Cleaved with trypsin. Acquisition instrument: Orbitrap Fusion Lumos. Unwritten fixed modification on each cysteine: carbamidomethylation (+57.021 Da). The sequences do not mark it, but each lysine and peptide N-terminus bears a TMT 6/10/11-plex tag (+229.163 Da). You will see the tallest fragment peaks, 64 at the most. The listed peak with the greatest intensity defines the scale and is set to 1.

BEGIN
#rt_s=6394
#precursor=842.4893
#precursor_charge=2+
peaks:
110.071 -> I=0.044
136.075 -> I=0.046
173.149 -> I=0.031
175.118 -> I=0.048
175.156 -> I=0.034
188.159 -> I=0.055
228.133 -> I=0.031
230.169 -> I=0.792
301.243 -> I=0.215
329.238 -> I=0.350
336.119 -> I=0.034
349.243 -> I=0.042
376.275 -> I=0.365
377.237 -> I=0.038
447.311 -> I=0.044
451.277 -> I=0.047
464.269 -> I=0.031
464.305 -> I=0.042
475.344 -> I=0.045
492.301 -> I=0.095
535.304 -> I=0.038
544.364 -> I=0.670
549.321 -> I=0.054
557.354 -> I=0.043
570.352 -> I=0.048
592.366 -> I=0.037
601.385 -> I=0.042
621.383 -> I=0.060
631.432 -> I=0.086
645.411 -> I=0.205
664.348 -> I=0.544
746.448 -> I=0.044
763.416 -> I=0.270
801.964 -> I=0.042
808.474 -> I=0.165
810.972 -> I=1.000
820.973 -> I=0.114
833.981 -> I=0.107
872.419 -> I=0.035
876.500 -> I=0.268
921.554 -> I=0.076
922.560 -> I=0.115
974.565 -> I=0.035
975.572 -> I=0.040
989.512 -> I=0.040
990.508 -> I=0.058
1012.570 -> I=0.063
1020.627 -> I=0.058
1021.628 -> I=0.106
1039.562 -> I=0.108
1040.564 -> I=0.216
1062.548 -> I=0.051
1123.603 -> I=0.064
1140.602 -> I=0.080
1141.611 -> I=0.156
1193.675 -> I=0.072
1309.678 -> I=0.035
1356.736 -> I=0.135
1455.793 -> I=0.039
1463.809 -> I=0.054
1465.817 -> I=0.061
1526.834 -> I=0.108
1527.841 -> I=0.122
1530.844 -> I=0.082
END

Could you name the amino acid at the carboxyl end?
That is lysine (K).

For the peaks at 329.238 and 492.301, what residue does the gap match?
The gap comes to 163.063. The residue that fits is tyrosine (Y), residue mass 163.063.

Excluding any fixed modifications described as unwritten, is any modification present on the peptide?
No, nothing to report.

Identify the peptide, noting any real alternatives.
{"VYGDVIYTPAK": 0.99}

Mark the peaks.
136.075 → immonium Y
230.169 → cleaved tag
301.243 → a_1
329.238 → b_1
336.119 → YGD internal
376.275 → y_1
447.311 → y_2
464.305 → a_2
492.301 → b_2
544.364 → y_3
549.321 → b_3
645.411 → y_4
664.348 → b_4
763.416 → b_5
808.474 → y_5
833.981 → precursor-NH3²⁺
876.500 → b_6
921.554 → y_6
1020.627 → y_7
1039.562 → b_7
1140.602 → b_8